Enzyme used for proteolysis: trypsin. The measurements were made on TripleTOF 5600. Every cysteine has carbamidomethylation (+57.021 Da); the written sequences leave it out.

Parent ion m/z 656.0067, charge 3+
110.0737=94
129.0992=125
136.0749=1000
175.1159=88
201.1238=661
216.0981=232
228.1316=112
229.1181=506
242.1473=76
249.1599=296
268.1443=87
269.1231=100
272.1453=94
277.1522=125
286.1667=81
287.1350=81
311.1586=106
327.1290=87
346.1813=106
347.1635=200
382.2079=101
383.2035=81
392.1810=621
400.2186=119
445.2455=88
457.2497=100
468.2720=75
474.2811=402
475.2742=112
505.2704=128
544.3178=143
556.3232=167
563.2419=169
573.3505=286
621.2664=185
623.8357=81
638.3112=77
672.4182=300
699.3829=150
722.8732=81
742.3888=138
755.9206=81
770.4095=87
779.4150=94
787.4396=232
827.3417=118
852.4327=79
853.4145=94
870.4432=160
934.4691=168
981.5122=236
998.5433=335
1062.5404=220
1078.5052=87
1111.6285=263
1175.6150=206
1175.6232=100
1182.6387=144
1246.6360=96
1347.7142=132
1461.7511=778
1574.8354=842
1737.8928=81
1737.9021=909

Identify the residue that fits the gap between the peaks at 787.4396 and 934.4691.
A difference of 147.0295 is observed; it matches methionine (M) with oxidation, residue mass 147.0354.

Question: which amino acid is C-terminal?
K, that is, lysine.

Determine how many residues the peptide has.
17 residues in total.

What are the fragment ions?
136.0749 [imm Y] | 201.1238 [a2] | 216.0981 [NT internal] | 229.1181 [b2] | 269.1231 [NTA-H2O internal] | 287.1350 [NTA internal] | 392.1810 [b3] | 400.2186 [INTA internal] | 457.2497 [y4-NH3] | 474.2811 [y4] | 505.2704 [b4] | 556.3232 [y5-NH3] | 573.3505 [y5] | 623.8357 [y11^2] | 672.4182 [y6] | 722.8732 [y13-NH3^2] | 770.4095 [y7-NH3] | 779.4150 [y14-NH3^2] | 787.4396 [y7] | 934.4691 [y8] | 998.5433 [y9-CH4SO] | 1062.5404 [y9] | 1111.6285 [y10-CH4SO] | 1175.6232 [y10] | 1246.6360 [y11] | 1347.7142 [y12] | 1461.7511 [y13] | 1574.8354 [y14] | 1737.8928 [y15]

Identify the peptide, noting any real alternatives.
DLYINTAIQM[+15.9949]DVVGNRK
Est. probability: 99%
Close rivals: none

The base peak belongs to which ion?
mz=136.0749; ion=imm Y; description=the immonium ion of tyrosine